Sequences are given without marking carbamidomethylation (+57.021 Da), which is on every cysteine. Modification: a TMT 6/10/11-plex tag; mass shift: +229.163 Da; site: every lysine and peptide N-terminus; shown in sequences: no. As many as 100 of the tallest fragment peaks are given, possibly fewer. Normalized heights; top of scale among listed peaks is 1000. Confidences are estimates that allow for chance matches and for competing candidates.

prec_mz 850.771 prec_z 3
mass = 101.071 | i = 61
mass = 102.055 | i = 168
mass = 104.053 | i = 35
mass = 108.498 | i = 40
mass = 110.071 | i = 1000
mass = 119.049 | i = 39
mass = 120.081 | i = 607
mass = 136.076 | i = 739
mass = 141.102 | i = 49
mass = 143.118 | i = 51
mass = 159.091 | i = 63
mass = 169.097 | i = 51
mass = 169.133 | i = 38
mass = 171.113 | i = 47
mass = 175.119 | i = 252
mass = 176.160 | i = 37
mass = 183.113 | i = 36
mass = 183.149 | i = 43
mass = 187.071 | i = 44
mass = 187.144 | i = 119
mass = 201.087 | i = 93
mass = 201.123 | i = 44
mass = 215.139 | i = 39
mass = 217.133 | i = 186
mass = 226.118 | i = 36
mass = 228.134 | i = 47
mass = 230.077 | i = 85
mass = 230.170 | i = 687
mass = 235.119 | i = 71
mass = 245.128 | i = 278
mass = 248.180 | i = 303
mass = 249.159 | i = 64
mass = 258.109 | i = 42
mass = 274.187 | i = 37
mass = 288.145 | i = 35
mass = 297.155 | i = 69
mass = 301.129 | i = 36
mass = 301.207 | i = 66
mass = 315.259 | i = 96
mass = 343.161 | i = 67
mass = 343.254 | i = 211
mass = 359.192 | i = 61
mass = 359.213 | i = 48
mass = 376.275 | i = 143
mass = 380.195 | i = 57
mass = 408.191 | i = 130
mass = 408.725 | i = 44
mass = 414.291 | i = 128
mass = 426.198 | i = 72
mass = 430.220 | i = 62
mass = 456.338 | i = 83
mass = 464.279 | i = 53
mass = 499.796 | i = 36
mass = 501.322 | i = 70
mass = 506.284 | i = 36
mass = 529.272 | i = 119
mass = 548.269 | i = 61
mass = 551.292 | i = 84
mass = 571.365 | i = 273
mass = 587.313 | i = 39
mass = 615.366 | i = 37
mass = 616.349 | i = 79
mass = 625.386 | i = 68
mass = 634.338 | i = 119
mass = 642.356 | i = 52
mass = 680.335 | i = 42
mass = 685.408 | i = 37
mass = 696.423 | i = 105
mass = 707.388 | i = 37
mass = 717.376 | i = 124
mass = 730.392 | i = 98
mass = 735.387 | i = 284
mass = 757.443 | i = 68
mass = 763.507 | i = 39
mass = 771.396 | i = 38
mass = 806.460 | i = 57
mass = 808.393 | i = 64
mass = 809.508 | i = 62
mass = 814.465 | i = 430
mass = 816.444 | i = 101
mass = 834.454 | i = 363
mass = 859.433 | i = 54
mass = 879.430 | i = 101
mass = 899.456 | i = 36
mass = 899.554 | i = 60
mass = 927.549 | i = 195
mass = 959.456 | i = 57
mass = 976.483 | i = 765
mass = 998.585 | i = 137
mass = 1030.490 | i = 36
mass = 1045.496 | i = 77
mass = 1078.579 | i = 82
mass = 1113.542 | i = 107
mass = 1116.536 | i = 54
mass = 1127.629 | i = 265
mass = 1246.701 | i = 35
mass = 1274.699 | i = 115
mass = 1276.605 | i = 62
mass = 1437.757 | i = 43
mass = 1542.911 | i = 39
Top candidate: LIDWGLAEFYHPAQEYNVR
Confidence: 99%
Next best: none in contention
PTMs: only the fixed ones | Elemental formula: C117[13C]4H173N28[15N]O32 | Intensity explained: 61% | Cleavages seen: 17 of 18 | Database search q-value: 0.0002
Fragment matches: immonium Q 101.07; immonium E 102.06; immonium H 110.07; immonium F 120.08; immonium Y 136.08; internal-PA-CO 141.10; internal-GL-CO 143.12; immonium W 159.09; internal-PA 169.10; internal-GL 171.11; y1 175.12; internal-AE 201.09; tag ion 230.17; internal-HP 235.12; internal-QE 258.11; y2 274.19; internal-PAQ 297.16; internal-YH 301.13; a1 315.26; b1 343.25; internal-PAQE 426.20; b2 456.34; y9-H2O(2+) 548.27; y4 551.29; b3 571.37; y5 680.34; b4 757.44; y6 808.39; b5 814.47; y7 879.43; a6 899.55; b6 927.55; y8-NH3 959.46; y8 976.48; b7 998.59; y9 1113.54; b8 1127.63; a9 1246.70; b9 1274.70; y10 1276.61; b10 1437.76

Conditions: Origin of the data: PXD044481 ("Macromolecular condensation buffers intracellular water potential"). The sample was taken from Mus musculus. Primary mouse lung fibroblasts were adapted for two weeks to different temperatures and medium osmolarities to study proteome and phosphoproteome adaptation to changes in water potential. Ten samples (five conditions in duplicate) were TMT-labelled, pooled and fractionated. Sample conditions: material: primary lung fibroblasts; tmt channels: control, hypoosmotic, hyperosmotic, low temperature, high temperature (duplicates) mixed in one run. For digestion, trypsin was used. Fragmentation: HCD; instrument: Q Exactive.